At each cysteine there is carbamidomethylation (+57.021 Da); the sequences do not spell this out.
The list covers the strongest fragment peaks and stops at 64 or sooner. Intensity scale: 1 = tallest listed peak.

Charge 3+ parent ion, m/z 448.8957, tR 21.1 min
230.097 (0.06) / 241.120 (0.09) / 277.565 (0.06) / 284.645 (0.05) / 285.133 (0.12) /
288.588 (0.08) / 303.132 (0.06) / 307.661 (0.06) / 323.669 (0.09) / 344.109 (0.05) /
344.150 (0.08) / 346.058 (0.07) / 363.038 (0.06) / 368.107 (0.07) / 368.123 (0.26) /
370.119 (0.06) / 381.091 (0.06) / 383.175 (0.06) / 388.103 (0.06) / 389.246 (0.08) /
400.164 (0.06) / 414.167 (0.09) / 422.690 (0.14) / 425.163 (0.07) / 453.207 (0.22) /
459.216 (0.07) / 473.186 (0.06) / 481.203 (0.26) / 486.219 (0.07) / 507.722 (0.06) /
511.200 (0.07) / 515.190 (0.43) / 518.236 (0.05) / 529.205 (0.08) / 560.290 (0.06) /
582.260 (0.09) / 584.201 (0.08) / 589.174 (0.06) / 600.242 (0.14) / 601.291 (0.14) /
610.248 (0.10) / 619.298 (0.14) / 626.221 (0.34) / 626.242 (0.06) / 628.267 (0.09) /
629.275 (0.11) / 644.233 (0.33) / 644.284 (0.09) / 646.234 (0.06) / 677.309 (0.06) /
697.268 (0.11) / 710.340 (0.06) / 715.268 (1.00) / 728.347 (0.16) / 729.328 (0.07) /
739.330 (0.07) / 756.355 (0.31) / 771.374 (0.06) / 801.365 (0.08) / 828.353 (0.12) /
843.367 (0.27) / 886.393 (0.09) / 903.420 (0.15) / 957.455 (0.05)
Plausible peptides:
* LKAEFHDDIEK: low
* IKAEFHDDIEK: very low
Observed mass: 1343.665 Da
Peak labels for the leading candidate: y3 = 389.246; y5 = 619.298; y6 = 756.355; y7 = 903.420; y5-18 = 601.291; y6-17 = 739.330; y7-17 = 886.393; y8-18^2+ = 507.722

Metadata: Whole fluids stacked on NuPAGE gel and in-gel trypsin digested; HPLC fractions digested in solution. nanoLC on Aurora C18 column with 120 min (fluids) or 40 min (fractions) gradient, timsTOF Pro PASEF DDA. Proteolysis: trypsin. The measurements were made on timsTOF Pro.